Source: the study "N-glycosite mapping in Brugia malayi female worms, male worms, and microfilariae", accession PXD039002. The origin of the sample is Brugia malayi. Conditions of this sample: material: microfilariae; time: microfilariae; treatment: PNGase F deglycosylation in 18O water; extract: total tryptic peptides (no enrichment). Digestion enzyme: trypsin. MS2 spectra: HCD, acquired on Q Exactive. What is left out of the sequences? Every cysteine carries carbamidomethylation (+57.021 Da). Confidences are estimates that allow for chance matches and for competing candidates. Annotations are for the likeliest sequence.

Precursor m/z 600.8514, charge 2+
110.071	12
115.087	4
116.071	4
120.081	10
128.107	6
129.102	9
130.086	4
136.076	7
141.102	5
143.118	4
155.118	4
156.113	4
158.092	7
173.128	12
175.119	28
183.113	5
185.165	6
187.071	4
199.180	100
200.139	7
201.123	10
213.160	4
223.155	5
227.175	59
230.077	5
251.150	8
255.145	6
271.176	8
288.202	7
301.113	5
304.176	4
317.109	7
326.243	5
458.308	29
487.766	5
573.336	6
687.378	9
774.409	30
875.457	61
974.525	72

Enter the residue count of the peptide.
It has 11 residues.

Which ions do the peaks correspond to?
175.119  y(1)
288.202  y(2)
458.308  y(4)
573.336  y(5)
687.378  y(6)
774.409  y(7)
875.457  y(8)
974.525  y(9)
487.766  y(9)++
227.175  b(2)
326.243  b(3)
158.092  y(1)-NH3
271.176  y(2)-NH3
199.180  a(2)
173.128  internal-VT-CO
183.113  internal-VT-H2O
185.165  internal-IV-CO
187.071  internal-DA
201.123  internal-VT
213.160  internal-IV
230.077  internal-ND
301.113  internal-NDA
317.109  internal-SND

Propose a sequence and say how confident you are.
1. LIVTSNDAVLR	99%

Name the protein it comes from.
Beta-hexosaminidase (Bma-hex-1, A0A4E9EV86), residues 129 to 139.

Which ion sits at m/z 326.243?
m/z 326.243 represents b(3), namely the first 3 residues (LIV), charge 1+.